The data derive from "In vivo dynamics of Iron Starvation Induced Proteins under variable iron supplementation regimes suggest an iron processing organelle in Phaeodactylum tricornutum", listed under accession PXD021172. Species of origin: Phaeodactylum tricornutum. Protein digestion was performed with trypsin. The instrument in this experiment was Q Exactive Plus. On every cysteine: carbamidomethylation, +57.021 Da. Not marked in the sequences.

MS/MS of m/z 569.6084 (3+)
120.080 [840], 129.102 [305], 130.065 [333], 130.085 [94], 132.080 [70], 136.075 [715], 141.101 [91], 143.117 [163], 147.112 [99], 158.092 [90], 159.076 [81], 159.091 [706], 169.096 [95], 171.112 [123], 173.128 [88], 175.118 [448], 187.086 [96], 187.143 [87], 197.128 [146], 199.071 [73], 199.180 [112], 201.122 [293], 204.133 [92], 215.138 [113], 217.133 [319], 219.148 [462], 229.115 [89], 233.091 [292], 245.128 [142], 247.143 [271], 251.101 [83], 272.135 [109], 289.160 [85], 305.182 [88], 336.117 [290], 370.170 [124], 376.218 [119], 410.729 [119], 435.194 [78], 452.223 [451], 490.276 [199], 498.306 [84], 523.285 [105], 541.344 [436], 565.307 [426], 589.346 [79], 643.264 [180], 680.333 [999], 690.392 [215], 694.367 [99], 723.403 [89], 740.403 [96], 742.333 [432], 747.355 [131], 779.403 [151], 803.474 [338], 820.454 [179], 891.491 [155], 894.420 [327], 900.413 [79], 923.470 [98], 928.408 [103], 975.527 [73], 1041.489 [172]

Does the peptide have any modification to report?
No modifications to list.

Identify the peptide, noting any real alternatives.
VPGSQSADWVDIYNR (prob. 99%)

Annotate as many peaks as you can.
* 136.08 = immonium Y
* 158.09 = y1-NH3
* 159.09 = immonium W
* 175.12 = y1
* 197.13 = b2
* 272.14 = y2-NH3
* 289.16 = y2
* 370.17 = internal PGSQ
* 435.19 = y3-NH3
* 452.22 = y3
* 565.31 = y4
* 680.33 = y5
* 742.33 = b8
* 779.40 = y6
* 900.41 = a9
* 928.41 = b9

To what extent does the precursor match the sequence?
That is an error of -1.5 ppm, since the calculated m/z is 569.6093.

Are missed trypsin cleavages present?
There are none.

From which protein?
ATP-dependent Clp protease proteolytic subunit (clpP, B7G512), residues 23 to 37.

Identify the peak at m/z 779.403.
m/z 779.403 is labelled y6, which refers to the last 6 residues (VDIYNR), charge 1+.